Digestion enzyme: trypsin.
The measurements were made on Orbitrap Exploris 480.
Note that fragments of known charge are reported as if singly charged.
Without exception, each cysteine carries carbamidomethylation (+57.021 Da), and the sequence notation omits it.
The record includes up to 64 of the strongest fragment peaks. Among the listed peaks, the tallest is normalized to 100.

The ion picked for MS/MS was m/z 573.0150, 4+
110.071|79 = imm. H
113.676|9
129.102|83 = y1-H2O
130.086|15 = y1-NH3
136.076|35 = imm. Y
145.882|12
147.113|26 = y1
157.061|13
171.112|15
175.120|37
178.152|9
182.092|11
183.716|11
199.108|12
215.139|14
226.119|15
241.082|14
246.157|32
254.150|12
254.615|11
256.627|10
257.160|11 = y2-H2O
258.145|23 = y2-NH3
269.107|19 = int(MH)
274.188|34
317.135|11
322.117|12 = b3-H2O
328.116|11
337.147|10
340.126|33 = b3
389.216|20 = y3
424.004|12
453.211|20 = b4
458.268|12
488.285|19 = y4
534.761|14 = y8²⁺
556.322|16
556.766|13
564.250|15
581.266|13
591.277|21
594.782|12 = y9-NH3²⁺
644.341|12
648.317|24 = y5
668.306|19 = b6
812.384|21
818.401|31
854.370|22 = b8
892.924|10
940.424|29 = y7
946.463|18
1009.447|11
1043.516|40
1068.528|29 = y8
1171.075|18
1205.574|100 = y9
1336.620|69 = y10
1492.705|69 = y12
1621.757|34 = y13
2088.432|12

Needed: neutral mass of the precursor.
M = (m/z − 1.00728) × 4 = 2288.031 Da.

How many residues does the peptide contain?
19 amino acid residues.

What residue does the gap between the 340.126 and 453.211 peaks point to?
A difference of 113.085 is observed; it matches leucine or isoleucine (L/I), residue mass 113.084.

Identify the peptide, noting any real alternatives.
  SN[Deamidated]HISQEGVMHKEYCVNQK, high

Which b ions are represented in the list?
b3, b4, b6 and b8.

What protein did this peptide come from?
Ubiquitin carboxyl-terminal hydrolase 16 (USP16, Q9Y5T5), residues 495 to 513.

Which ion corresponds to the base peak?
m/z 1205.574 = y9; the last 9 residues (HKEYCVNQK), charge 1+.

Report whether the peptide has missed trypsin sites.
Total missed: 1 (after K12).